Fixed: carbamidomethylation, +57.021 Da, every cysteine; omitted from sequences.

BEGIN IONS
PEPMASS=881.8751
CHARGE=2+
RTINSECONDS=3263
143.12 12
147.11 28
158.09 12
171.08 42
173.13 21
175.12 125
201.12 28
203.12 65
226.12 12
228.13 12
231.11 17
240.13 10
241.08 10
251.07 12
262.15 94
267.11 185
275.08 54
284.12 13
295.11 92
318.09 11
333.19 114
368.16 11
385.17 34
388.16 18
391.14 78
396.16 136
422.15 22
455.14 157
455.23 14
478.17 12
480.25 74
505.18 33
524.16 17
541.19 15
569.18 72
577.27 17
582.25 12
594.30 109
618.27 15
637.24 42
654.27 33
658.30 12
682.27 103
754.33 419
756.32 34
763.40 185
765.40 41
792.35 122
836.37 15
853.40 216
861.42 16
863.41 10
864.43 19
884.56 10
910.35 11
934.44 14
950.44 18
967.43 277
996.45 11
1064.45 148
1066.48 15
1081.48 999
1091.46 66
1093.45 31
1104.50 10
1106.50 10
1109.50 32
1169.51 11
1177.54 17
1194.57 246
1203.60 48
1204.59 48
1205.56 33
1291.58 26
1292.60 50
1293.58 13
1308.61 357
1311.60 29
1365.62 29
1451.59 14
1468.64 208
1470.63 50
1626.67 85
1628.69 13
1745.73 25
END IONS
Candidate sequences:
1. M(+15.99)FCNINNVCNFASR (confidence 99%)
Theoretical neutral mass: 1761.7385 Da
Explained intensity: 71%
Bonds covered: 12 of 13
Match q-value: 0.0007
From protein: Collagen alpha-5(IV) chain (COL4A5, P29400)
Location: 1519-1532
Taxon: Homo sapiens
Precursor neutral mass: 1761.736 Da
Order not fixed by the main ion series: M1-F2
Fragment annotation: 175.12 = y1 +R | 262.15 = y2 +S | 333.19 = y3 +A | 480.25 = y4 +F | 594.30 = y5 +N | 754.33 = y6 +C | 853.40 = y7 +V | 967.43 = y8 +N | 1081.48 = y9 +N | 1194.57 = y10 +I | 1308.61 = y11 +N | 1468.64 = y12 +C | 295.11 = b2 +M(+15.99)F | 455.14 = b3 +C | 569.18 = b4 +N | 682.27 = b5 +I | 910.35 = b7 +NN | 158.09 = y1-NH3 | 577.27 = y5-NH3 | 836.37 = y7-NH3 | 1064.45 = y9-NH3 | 1177.54 = y10-NH3 | 1291.58 = y11-NH3 | 231.11 = b2-CH4SO | 505.18 = b4-CH4SO | 618.27 = b5-CH4SO | 267.11 = a2 | 541.19 = a4 | 654.27 = a5 | 228.13 = NI internal | 275.08 = CN internal | 388.16 = CNI internal | 422.15 = FCN internal

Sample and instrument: Sample: Homo sapiens. Experimental condition: material: laser-microdissected glomeruli (FFPE kidney biopsy); clinical group: dense deposit disease. The digesting enzyme was trypsin.